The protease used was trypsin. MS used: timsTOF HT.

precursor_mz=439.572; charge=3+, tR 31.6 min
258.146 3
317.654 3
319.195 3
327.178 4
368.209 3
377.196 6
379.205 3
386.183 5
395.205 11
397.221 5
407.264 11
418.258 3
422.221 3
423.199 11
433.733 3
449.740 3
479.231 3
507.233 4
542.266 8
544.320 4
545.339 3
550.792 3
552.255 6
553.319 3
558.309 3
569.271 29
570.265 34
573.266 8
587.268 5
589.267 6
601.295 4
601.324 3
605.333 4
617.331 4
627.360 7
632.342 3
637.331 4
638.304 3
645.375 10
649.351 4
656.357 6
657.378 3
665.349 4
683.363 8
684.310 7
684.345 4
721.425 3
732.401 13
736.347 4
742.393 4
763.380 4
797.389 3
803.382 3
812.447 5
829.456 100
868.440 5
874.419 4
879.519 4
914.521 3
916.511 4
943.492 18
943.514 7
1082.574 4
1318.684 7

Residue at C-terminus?
Lysine, symbol K.

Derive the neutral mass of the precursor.
1315.694 Da, from (m/z − 1.00728) × 3.

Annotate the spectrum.
829.46 is y_7; 570.27 is int(PSTHF); 943.49 is y_8; 732.40 is y_6; 407.26 is y_3; 423.20 is int(PSTH); 645.38 is y_5; 627.36 is y_5-H2O; 386.18 is int(THF); 544.32 is y_4

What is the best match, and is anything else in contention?
LYPNPSTHFIK - 99%

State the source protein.
DUF3472 domain-containing protein (D1632_14290, A0A3M7LB49), residues 480 to 490.

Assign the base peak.
The ion observed at m/z 829.456 is y_7. It represents the last 7 residues (PSTHFIK), charge 1+.

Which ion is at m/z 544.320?
The annotation at m/z 544.320 is y_4, which stands for the last 4 residues (HFIK), charge 1+.

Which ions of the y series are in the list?
y3, y4, y5, y6, y7 and y8.